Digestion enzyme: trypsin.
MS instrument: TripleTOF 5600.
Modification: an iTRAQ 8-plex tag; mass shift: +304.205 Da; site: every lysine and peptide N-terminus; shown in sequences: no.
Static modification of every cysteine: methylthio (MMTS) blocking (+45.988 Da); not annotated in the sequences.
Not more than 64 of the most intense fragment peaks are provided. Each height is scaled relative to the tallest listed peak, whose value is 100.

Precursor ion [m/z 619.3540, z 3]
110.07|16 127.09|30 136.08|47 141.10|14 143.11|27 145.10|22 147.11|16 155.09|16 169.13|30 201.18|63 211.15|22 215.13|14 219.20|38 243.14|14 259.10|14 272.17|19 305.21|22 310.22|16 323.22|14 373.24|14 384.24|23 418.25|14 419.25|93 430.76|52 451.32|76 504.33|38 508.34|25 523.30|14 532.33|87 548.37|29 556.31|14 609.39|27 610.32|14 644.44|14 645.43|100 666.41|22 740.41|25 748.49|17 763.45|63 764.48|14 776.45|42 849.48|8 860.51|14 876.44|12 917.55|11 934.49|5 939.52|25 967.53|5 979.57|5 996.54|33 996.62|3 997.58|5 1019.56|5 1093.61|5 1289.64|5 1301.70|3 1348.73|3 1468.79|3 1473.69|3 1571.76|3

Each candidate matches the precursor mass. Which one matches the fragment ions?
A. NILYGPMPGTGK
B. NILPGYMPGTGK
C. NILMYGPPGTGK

Option C. Totals of matched b and y ions: 10 for A, 10 for B and 16 for C.

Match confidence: confident, 99%
What each peak is: 136.08 (imm. Y), 373.24 (y_5-H2O^2), 419.25 (b_1), 430.76 (y_6^2), 451.32 (y_1), 508.34 (y_2), 532.33 (b_2), 609.39 (y_3), 645.43 (b_3), 666.41 (y_4), 763.45 (y_5), 776.45 (b_4), 860.51 (y_6), 917.55 (y_7), 939.52 (b_5), 996.54 (b_6), 1093.61 (b_7), 1348.73 (b_10)